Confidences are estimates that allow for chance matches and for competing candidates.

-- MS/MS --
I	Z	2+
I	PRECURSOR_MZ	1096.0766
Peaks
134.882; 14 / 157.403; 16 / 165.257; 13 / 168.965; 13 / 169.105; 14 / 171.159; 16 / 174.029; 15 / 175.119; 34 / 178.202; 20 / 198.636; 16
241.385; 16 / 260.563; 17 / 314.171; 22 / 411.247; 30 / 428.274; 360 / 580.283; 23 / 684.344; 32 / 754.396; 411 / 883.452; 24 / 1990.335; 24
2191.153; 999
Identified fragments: 2191.153 is p | 754.396 is y6 | 428.274 is y3 | 175.119 is y1 | 411.247 is y3-NH3 | 883.452 is b9 | 580.283 is int(PNDPR) | 314.171 is b3
Possible identities:
1. EALLGEAQAGAVIVDPNDPRR: very likely, 90%
Mods: none
Elemental formula: C93H155N29O32
Monoisotopic mass: 2190.1393 Da
Error: -0.3 ppm
Matched intensity: 89%
Bonds covered: 5 of 20
Residues the ladder does not order: E1-L3, L4-A9, G10-D15, P16-D18, P19-R20

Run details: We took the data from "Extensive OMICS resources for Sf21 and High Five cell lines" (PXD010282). Organisms in this study: Spodoptera frugiperda and Trichoplusia ni. Experimental condition: strain: High Five; material: cells; extract: tryptic peptides, high pH reversed-phase prefractionated; method: MaxQuant Andromeda peak list, HCD FTMS. The enzyme used for digestion was trypsin. Charge deconvolution was applied to those fragments whose charge was readable.